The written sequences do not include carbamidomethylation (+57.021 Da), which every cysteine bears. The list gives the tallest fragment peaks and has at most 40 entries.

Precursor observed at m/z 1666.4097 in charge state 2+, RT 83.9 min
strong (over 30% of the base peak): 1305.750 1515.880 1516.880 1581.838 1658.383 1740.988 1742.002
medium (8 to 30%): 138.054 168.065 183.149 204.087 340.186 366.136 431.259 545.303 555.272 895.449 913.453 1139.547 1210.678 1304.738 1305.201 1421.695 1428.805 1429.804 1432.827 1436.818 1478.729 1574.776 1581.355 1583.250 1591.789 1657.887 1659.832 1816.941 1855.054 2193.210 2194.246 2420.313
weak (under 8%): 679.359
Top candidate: GIPLATGDTSPEPELLPGAPLPPPKEVINGNIK, probability 90%
PTMs: none | Molecular formula: C151H247N37O47 | Calculated monoisotopic mass: 3330.8075 Da | Mass error: -0.8 ppm | Bonds covered: 9 of 32 | From protein: Eukaryotic translation initiation factor 3 subunit G (EIF3G, O75821) | Location: 33-65 | Protein's organism: Homo sapiens | Neutral mass: 3330.805 Da | Residues whose order the peaks leave open: G1-I2, P3-S10, P11-E12, P13-L15, P17-A19, P20-L21, P22-I28, G30-K33
Peaks accounted for: 340.186 -> int. PEL, 431.259 -> y4+, 545.303 -> y5+, 555.272 -> int. PLATGD, 679.359 -> int. PEPELL, 895.449 -> b10-H2O+, 913.453 -> b10+, 1139.547 -> b12+, 1305.750 -> y12+, 1478.729 -> b15+, 1515.880 -> y14+, 1516.880 -> y14+ isotope, 1581.355 -> y31++, 1591.789 -> b16+, 1657.887 -> prec-NH3++, 1658.383 -> prec-NH3++ isotope, 1740.988 -> y17+, 1742.002 -> y17+ isotope, 1816.941 -> b19+, 2193.210 -> y21+

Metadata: The sample is from Homo sapiens. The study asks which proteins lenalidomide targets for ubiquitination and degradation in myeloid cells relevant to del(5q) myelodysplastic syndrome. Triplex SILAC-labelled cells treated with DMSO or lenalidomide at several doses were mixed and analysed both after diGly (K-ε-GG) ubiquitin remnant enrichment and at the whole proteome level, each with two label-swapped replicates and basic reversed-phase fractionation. Recorded for this sample: extract: whole proteome; method: triplex SILAC (light/medium/heavy), basic reversed-phase fractionation, Q Exactive; silac mix: light lenalidomide 1 uM, medium lenalidomide 10 uM, heavy DMSO; fraction: 13. Enzymatic digestion was performed using trypsin. MS/MS fragmentation: HCD.